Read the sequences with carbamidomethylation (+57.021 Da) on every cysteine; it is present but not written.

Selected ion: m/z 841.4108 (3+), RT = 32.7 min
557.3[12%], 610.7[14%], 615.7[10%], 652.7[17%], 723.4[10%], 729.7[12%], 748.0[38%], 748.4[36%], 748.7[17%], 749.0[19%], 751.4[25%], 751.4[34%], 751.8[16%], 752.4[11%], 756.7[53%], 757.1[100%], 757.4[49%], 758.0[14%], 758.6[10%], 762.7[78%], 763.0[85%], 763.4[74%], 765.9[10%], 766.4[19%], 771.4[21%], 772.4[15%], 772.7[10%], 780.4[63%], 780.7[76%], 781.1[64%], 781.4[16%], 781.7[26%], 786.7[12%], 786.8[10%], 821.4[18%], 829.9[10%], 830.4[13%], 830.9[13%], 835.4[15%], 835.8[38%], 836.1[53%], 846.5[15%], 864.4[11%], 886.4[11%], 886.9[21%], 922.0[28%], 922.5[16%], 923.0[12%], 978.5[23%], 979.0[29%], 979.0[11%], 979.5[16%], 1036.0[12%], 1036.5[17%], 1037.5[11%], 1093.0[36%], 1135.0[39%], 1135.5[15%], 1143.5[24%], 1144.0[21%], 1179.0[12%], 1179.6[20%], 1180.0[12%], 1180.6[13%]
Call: KAKQLTQDDDTDAVEIAIDNTAF
Est. probability: 0.90
Mods: none | Chemical formula: C107H172N28O42 | Calculated monoisotopic mass: 2521.2184 Da | Intensity explained: 20% | Protein's organism: Homo sapiens | Measured neutral mass: 2521.211 Da
Ion assignments:
751.4: y7
864.4: y8 +I
829.9: b15^2
886.4: b16^2 +I
922.0: b17^2 +A
978.5: b18^2 +I
1036.0: b19^2 +D
1093.0: b20^2 +N
763.0: b21^3 +T
1179.0: b22^2 +A
846.5: y8-H2O
1143.5: b10 or b21^2
835.8: p-H2O^3

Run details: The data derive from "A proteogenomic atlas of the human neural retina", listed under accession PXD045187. Species sampled: Homo sapiens. enzyme=chymotrypsin. The spectra were recorded on timsTOF Pro 2. Fragment m/z values are accurate only to about 0.5.